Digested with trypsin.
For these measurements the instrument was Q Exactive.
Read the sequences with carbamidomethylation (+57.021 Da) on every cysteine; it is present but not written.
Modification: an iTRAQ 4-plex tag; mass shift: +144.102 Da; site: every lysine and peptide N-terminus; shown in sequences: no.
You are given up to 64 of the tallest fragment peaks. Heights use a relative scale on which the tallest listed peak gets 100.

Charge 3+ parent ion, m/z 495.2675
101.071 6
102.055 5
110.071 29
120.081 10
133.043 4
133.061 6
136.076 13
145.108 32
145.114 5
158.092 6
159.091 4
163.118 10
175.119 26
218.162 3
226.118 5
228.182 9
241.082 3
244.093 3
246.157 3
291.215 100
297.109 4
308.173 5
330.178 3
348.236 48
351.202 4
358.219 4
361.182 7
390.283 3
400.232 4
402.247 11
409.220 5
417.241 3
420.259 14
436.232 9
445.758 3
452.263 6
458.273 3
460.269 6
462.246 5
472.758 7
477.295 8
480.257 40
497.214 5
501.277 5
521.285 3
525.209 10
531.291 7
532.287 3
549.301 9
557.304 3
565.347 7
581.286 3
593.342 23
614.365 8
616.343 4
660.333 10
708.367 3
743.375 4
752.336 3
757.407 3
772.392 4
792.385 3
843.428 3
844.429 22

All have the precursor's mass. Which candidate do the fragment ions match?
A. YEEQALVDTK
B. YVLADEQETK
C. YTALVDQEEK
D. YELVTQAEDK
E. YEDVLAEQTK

Select C (YTALVDQEEK). Matched b and y ions stand at 2 for A, 2 for B, 8 for C, 2 for D and 3 for E.

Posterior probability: 99%
Fragment assignments: imm. Q at 101.071, imm. E at 102.055, imm. Y at 136.076, tag ion at 145.108, DQ internal at 244.093, y1 at 291.215, b1 at 308.173, y4-H2O²⁺ at 330.178, y2-H2O at 402.247, b2 at 409.220, y2 at 420.259, a3 at 452.263, b3-H2O at 462.246, b3 at 480.257, y3-H2O at 531.291, y3 at 549.301, a4 at 565.347, b4 at 593.342, y4-NH3 at 660.333, y5 at 792.385